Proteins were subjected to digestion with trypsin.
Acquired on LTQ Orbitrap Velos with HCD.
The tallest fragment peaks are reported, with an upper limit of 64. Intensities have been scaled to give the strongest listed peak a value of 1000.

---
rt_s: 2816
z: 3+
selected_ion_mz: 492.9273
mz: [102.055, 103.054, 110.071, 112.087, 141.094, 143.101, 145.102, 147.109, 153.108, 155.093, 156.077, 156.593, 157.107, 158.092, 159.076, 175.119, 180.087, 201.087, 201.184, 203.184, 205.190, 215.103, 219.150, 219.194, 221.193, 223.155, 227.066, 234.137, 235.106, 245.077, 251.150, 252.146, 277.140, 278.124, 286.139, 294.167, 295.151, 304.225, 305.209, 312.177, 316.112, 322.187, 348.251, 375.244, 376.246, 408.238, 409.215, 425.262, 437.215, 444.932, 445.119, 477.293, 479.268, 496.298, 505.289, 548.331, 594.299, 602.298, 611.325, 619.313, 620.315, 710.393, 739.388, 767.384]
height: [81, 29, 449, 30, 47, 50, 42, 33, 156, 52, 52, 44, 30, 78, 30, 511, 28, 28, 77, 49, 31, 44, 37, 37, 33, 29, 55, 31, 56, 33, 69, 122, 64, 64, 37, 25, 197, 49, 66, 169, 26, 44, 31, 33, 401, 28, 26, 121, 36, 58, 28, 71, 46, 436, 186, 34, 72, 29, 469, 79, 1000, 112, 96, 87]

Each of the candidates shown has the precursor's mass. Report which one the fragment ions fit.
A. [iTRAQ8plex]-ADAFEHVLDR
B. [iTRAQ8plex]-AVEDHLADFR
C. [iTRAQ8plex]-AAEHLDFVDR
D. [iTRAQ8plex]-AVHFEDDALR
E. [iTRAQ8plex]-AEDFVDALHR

E, peptide [iTRAQ8plex]-AEDFVDALHR. b and y ion matches: 3 for A, 4 for B, 3 for C, 3 for D and 11 for E.

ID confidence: secure
Assigned peaks:
* 102.055 = imm E
* 110.071 = imm H
* 112.087 = imm R-NH3
* 156.593 = y2^2+
* 157.107 = y1-H2O
* 158.092 = y1-NH3
* 175.119 = y1
* 215.103 = VD internal
* 223.155 = LH-CO internal
* 227.066 = ED-H2O internal
* 245.077 = ED internal
* 251.150 = LH internal
* 286.139 = VDA internal
* 294.167 = y2-H2O
* 295.151 = y2-NH3
* 305.209 = cleaved tag
* 312.177 = y2
* 322.187 = ALH internal
* 348.251 = a1
* 376.246 = b1
* 408.238 = y3-NH3
* 425.262 = y3
* 437.215 = DALH internal
* 477.293 = a2
* 479.268 = y4-NH3
* 496.298 = y4
* 505.289 = b2
* 594.299 = y5-NH3
* 602.298 = b3-H2O
* 611.325 = y5
* 620.315 = b3
* 710.393 = y6
* 739.388 = a4
* 767.384 = b4